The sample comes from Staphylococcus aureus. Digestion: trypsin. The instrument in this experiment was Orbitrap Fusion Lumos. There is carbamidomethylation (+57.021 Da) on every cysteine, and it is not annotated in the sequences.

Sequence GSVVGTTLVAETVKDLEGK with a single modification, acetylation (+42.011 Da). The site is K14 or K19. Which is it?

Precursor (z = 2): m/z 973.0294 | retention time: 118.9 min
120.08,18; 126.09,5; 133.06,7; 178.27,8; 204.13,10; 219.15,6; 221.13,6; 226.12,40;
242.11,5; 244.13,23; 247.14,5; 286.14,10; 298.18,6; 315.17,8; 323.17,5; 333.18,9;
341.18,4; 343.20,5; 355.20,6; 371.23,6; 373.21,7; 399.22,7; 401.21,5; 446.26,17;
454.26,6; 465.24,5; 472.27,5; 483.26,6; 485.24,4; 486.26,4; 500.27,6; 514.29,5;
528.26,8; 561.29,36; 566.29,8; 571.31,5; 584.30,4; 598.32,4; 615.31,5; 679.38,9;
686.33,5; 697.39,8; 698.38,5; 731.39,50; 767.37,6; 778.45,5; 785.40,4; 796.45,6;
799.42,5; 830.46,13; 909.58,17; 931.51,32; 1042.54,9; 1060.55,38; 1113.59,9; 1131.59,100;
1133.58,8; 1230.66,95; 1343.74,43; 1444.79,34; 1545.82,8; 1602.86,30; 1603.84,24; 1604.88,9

Ion(s) y2 at 204.13, y4 at 446.26 and y5 at 561.29: match for K14, no match for K19. K14 carries the modification: GSVVGTTLVAETVK[Acetyl]DLEGK.

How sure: 90%
Peak assignments: 126.09 is imm K(ac)-17 | 204.13 is y2 | 226.12 is b3-18 | 244.13 is b3 | 286.14 is internal K[Acetyl]D | 315.17 is y3-18 | 333.18 is y3 | 343.20 is b4 | 371.23 is internal TVK[Acetyl] | 373.21 is internal GTTL | 399.22 is internal K[Acetyl]DL | 401.21 is internal VAET | 446.26 is y4 | 483.26 is b6-18 | 486.26 is internal TVK[Acetyl]D | 500.27 is internal ETVK[Acetyl] | 528.26 is internal K[Acetyl]DLE | 561.29 is y5 | 566.29 is y10(2+) | 584.30 is b7-18 | 697.39 is b8-18 | 731.39 is y6 | 796.45 is b9-18 | 830.46 is y7 | 931.51 is y8 | 1042.54 is y9-18 | 1060.55 is y9 | 1131.59 is y10 | 1230.66 is y11 | 1343.74 is y12 | 1444.79 is y13 | 1545.82 is y14 | 1602.86 is y15